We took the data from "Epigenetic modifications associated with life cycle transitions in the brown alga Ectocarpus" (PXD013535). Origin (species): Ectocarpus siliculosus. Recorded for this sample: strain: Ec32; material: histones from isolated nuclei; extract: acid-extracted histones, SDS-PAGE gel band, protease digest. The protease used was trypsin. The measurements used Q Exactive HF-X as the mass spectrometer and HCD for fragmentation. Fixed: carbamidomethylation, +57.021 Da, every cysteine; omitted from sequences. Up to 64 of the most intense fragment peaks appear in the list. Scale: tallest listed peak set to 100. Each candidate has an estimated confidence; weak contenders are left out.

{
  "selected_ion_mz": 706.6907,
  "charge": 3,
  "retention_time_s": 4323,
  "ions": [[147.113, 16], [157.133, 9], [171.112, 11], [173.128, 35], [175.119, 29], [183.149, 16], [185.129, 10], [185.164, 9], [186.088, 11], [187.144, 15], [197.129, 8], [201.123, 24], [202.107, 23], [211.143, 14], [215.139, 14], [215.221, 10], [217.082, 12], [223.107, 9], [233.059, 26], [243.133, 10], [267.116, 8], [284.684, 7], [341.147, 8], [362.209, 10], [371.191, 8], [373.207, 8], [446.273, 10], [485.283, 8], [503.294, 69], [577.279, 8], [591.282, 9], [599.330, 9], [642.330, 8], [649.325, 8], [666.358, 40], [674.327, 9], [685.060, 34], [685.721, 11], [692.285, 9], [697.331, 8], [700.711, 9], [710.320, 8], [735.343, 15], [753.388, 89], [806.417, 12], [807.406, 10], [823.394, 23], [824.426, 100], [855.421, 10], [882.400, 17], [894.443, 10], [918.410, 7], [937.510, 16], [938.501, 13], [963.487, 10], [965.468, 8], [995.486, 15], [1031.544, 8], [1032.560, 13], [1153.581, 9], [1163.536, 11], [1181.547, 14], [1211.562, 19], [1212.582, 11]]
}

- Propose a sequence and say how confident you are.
  YKDGVM(ox)LAADTLASYGSLAR, probability 0.99

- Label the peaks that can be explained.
  824.426 (y(8)); 753.388 (y(7)); 503.294 (y(5)); 666.358 (y(6)); 173.128 (int. SL-CO); 175.119 (y(1)); 201.123 (int. SL); 823.394 (b(7)); 937.510 (y(9)); 187.144 (int. TL-CO); 1181.547 (b(11)); 215.139 (int. TL); 217.082 (int. DT); 806.417 (y(8)-H2O); 1163.536 (b(11)-H2O); 185.129 (int. LA); 446.273 (y(4)); 807.406 (y(8)-NH3); 894.443 (b(8)); 591.282 (b(11)++); 1153.581 (y(11)); 674.327 (b(13)-H2O++); 157.133 (int. LA-CO); 373.207 (int. TLAS); 965.468 (b(9)); 197.129 (int. TL-H2O); 485.283 (y(5)-H2O); 649.325 (y(6)-NH3); 710.320 (b(6)); 371.191 (int. LAAD)

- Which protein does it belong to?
  Proteasome subunit beta (Psb4, D8LRR1), residues 42 to 61.

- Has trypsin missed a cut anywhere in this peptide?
  Yes, 1; the enzyme did not cut after K2.

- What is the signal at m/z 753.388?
  m/z 753.388 corresponds to y(7), i.e. the last 7 residues (SYGSLAR), charge 1+.